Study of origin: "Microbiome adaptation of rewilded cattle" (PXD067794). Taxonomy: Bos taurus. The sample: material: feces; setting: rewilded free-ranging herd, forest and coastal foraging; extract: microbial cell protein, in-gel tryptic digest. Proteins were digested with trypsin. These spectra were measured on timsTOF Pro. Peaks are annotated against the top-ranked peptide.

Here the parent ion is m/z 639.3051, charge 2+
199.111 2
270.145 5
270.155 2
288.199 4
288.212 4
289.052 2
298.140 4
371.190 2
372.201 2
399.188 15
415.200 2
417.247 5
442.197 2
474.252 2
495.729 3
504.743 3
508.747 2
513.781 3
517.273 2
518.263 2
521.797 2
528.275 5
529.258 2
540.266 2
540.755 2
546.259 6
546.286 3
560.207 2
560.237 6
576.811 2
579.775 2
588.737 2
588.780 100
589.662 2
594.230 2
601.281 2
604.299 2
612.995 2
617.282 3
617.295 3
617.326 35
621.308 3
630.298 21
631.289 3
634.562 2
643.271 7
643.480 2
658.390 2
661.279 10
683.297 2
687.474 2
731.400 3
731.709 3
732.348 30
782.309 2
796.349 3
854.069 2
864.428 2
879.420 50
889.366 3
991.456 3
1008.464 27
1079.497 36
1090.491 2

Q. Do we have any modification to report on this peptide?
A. Yes. Modification list: deamidation on Q4.

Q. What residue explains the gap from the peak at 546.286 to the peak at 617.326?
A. gap=71.040; residue=alanine (A); residue mass=71.037

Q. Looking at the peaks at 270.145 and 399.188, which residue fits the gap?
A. The match is glutamine (Q) with deamidation: gap 129.043, residue mass 129.043.

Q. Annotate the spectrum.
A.
mz,ion
199.111,b2
270.145,b3
288.199,y2
298.140,int(PAQ(deam))
371.190,a4
399.188,b4
417.247,y3
495.729,y8-H2O++
504.743,y8++
518.263,a5
528.275,y4-H2O
529.258,y4-NH3
546.259,b5
546.286,y4
560.237,int(PAQ(deam)FD)
579.775,y10-H2O++
588.780,y10++
617.326,y5
630.298,precursor-H2O++
643.271,b6-H2O
661.279,b6
732.348,y6
879.420,y7
991.456,y8-NH3
1008.464,y8
1079.497,y9

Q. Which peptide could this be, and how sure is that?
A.
1) TPAQ(deam)FDAEELR, 99%

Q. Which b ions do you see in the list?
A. b2, b3, b4, b5 and b6.

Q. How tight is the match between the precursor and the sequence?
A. Theoretical m/z = 639.3040, thus error = +1.6 ppm.

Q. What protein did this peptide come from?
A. Annexin A1 (ANXA1, P46193), residues 114 to 124; number of other genes with the same peptide: 1.

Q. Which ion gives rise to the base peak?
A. Ion y10++ is the peak at m/z 588.780: the last 10 residues (PAQFDAEELR), charge 2+.